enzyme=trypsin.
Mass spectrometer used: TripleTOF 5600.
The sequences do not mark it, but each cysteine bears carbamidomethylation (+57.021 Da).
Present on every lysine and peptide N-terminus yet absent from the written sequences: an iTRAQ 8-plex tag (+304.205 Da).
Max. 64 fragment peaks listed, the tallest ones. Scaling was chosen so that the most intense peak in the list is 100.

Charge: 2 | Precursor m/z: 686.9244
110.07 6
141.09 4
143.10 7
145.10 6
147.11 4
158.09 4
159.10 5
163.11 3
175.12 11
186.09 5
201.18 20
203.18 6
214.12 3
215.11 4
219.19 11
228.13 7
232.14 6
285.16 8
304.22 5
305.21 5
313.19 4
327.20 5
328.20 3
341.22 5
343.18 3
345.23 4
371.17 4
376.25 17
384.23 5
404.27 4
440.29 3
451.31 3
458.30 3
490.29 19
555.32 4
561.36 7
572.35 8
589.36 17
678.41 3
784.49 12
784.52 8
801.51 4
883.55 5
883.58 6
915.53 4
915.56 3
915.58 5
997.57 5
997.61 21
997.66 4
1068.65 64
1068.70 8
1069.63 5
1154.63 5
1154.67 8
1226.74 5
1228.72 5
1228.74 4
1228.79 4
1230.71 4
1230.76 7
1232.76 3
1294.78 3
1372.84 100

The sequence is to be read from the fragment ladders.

The neutral mass is 1371.834 Da for the 2+ precursor at m/z 686.9244.

y fragments, read from the C-terminus, starting with one water and one proton (19.018):
y1 175.12: +156.10 = R
y2 232.14: +57.02 = G
y3 345.23: +113.09 = L/I
y4 458.30: +113.07 = L/I
y5 572.35: +114.05 = N
y ion 883.58: +311.23 = an unresolved gap
y ion 997.61: +114.03 = N
Last y ion to whole peptide (MH+): 375.23 = A with the terminal +304.21

Start at 1.007 (a proton) and follow the b series from the N-terminus:
b1 376.25: +375.24 = A with the terminal +304.21
b2 490.29: +114.04 = N
b3 589.36: +99.07 = V
b5 801.51: +212.15 = a gap (could be L/I + V, in either order)
b6 915.56: +114.05 = N

So far the sequence reads ANV(212.15 Da)NLLGR, with masses in place of the unread parts. L is written for L/I.

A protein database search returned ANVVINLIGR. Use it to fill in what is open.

VI accounts for the 212.15 gap (calc. 212.152).
Its calculated mass is 1371.850 Da, and the precursor gives 1371.834.

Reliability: 99%
Peak identities:
ion	m/z
y1 +R	175.12
y2 +G	232.14
y3 +I	345.23
y4 +L	458.30
y5 +N	572.35
y8 +VVI	883.58
y9 +N	997.61
b1 +A	376.25
b2 +N	490.29
b3 +V	589.36
b5 +VI	801.51
b6 +N	915.56
y1-NH3	158.09
y2-NH3	215.11
y3-NH3	328.20
y4-H2O	440.29
y5-NH3	555.32
b5-NH3	784.49
a3	561.36
p-NH3++	678.41
internal-VIN	327.20
internal-INL	341.22
whole tag	305.21